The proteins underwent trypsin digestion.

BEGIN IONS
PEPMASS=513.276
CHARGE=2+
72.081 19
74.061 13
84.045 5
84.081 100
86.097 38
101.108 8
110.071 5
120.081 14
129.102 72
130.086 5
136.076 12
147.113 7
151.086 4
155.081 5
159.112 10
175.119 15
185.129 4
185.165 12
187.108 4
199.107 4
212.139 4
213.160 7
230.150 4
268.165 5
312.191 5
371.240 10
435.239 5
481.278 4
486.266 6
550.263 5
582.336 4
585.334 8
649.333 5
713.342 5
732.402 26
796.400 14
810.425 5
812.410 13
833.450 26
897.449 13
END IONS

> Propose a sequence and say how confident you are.
KTFVDLM[Oxidation]R (0.99)

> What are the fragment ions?
m/z 72.081: Imm-V
m/z 74.061: Imm-T
m/z 84.081: Imm-K-NH3
m/z 86.097: Imm-L/I
m/z 101.108: a1
m/z 120.081: Imm-F
m/z 175.119: y1
m/z 212.139: b2-H2O
m/z 230.150: b2
m/z 371.240: y3-CH4SO
m/z 435.239: y3
m/z 481.278: parent-CH4SO²⁺
m/z 486.266: y4-CH4SO
m/z 550.263: y4
m/z 585.334: y5-CH4SO
m/z 649.333: y5
m/z 732.402: y6-CH4SO
m/z 796.400: y6
m/z 833.450: y7-CH4SO
m/z 897.449: y7

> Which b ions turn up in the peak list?
b2.